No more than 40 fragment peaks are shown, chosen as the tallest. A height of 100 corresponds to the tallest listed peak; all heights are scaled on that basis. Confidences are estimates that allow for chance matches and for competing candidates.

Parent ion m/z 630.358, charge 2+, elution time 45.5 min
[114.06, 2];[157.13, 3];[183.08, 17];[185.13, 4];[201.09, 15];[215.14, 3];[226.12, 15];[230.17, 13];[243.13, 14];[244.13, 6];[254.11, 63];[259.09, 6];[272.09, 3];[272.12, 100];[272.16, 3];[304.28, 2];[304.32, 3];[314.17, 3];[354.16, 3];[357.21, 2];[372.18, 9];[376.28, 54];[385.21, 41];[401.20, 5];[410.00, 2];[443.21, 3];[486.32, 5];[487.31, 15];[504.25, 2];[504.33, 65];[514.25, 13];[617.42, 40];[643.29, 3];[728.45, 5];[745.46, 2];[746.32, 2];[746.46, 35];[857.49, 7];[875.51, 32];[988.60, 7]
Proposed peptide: [Acetyl]-ASALEELQK[TMT6plex] (99%)
Formula: C52[13C]4H95N12[15N]O19; Calculated monoisotopic mass: 1258.6972 Da; Cleavages seen: 8 of 8; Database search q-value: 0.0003; Source protein: Calcyclin-binding protein (Cacybp, Q6AYK6); Precursor neutral mass: 1258.701 Da; Stretches of unproven order: none
Annotation: 376.28 = y1, 504.33 = y2, 617.42 = y3, 746.46 = y4, 875.51 = y5, 988.60 = y6, 114.06 = b1, 201.09 = b2, 272.12 = b3, 385.21 = b4, 514.25 = b5, 643.29 = b6, 486.32 = y2-H2O, 487.31 = y2-NH3, 728.45 = y4-H2O, 857.49 = y5-H2O, 183.08 = b2-H2O, 254.11 = b3-H2O, 244.13 = a3, 357.21 = a4, 157.13 = internal AL-CO, 185.13 = internal AL, 215.14 = internal LE-CO, 243.13 = internal LE, 259.09 = internal EE, 314.17 = internal ALE, 354.16 = internal LEE-H2O, 372.18 = internal LEE, 401.20 = internal SALE, 443.21 = internal ALEE, 230.17 = whole tag

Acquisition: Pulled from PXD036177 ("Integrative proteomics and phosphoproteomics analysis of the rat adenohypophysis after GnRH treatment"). The sample comes from Rattus norvegicus. Proteins were subjected to digestion with trypsin. MS/MS on Q Exactive HF, fragmentation by HCD.